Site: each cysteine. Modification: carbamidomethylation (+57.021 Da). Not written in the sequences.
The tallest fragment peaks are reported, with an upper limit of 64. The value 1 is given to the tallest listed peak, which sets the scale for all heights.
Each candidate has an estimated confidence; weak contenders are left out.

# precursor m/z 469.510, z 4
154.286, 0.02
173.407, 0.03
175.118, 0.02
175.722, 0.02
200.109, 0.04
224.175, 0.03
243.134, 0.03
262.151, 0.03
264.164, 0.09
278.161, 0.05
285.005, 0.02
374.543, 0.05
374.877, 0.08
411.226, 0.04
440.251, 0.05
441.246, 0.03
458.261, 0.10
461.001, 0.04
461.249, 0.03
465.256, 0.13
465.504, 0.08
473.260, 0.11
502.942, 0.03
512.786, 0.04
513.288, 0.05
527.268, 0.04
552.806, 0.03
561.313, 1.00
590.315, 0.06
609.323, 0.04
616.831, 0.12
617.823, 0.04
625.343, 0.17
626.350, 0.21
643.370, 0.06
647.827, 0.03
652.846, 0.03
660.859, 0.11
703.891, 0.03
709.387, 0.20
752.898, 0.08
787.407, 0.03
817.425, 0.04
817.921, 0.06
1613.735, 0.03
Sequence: KLESPAQPLRQ[Deamidated]VGAHSR
How sure: 0.90
Modified residues: deamidation on Q11 | Elemental formula: C80H135N27O25 | Monoisotopic mass: 1874.0122 Da | Explained intensity: 79% | Protein match: Uncharacterized protein (FEAC_03250, A0A0D8FXF9) | Residues: 32-48 | Stretches of unproven order: K1-L2, L9-Q11, G13-A14
Peak annotations:
- y1, 175.118
- y3++, 200.109
- b2-H2O, 224.175
- int(LE), 243.134
- y2, 262.151
- b5++, 278.161
- y10+++, 374.543
- b4-H2O, 440.251
- b4, 458.261
- parent-NH3++++, 465.256
- parent-NH3++++ isotope, 465.504
- y13+++, 473.260
- y9++, 512.786
- y9++ isotope, 513.288
- y5, 527.268
- y10++, 561.313
- b6-NH3, 609.323
- b11-NH3++, 616.831
- b11++, 625.343
- b6, 626.350
- y12++, 660.859
- y13++, 709.387
- y14++, 752.898
- y15++, 817.425
- y15++ isotope, 817.921

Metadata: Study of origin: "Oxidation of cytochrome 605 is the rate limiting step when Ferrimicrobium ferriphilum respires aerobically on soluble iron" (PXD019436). The biological source of the sample is Ferrimicrobium acidiphilum DSM 19497. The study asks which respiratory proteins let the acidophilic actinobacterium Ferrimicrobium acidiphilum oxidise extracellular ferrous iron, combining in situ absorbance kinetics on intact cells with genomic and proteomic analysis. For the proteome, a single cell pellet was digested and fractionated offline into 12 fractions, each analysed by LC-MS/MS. Conditions of this sample: strain: DSM 19497; material: cells. Protease for the digest: trypsin. Tandem mass spectra were obtained on Orbitrap Fusion by means of HCD fragmentation.